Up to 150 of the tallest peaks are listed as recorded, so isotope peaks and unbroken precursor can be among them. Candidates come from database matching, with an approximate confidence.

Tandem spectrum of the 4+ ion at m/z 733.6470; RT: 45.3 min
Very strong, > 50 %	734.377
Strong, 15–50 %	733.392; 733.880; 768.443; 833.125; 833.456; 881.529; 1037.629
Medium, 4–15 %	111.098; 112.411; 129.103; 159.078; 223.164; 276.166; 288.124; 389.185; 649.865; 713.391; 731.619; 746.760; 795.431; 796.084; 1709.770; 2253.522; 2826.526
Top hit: ADTFLM[Oxidation]VRPGTDYALNLGVIHELITR
Certainty: probable
Formula: C131H211N35O39S; Monoisotopic mass: 2930.5324 Da; Mass error: +9.0 ppm; Matched intensity: 35%; Cleavages seen: 8 of 25; Precursor neutral mass: 2930.559 Da
Peak labels: 159.078 is a2 | 276.166 is y2 | 288.124 is b3 | 713.391 is y19(3+) | 768.443 is y6 | 795.431 is y21(3+) | 833.125 is y22(3+) | 833.456 is y22(3+) M+1 | 881.529 is y7 | 1037.629 is y9

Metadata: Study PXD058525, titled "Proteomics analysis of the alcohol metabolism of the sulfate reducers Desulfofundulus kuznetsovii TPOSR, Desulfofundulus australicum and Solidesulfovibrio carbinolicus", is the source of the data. Proteins were cut into peptides with trypsin. Note that the data were acquired on Orbitrap Exploris 480 with HCD fragmentation.